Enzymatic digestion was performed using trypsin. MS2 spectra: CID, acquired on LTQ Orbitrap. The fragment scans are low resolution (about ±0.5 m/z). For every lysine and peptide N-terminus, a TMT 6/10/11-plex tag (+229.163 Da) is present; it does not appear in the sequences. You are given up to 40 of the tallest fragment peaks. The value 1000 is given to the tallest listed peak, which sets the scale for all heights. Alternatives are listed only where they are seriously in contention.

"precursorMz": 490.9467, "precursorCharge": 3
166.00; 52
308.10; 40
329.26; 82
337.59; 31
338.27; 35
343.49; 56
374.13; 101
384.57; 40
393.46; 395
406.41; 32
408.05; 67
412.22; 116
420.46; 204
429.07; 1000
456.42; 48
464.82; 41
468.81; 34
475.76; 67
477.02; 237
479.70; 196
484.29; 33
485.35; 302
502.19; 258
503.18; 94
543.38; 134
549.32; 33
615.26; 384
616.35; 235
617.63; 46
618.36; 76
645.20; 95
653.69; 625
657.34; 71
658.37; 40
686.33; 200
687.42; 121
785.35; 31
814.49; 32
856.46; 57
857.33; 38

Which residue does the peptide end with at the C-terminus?
Phenylalanine, F.

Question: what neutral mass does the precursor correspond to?
Applying (m/z − 1.00728) × 3 yields 1469.818 Da.

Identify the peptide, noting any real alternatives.
ISINQALQHAF - 99%

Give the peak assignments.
{"y1": 166.00, "y5 2+": 308.10, "b4 2+": 329.26, "y3": 374.13, "b5 2+": 393.46, "b2-H2O": 412.22, "b6 2+": 429.07, "y8 2+": 464.82, "b7 2+": 485.35, "y4": 502.19, "y4 isotope": 503.18, "b3": 543.38, "b8 2+": 549.32, "y5": 615.26, "b10 2+": 653.69, "b4": 657.34, "b4 isotope": 658.37, "y6": 686.33, "b5": 785.35, "y7": 814.49, "b6": 856.46, "b6 isotope": 857.33}

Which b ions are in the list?
b3, b4, b5, b6, b7, b8 and b10.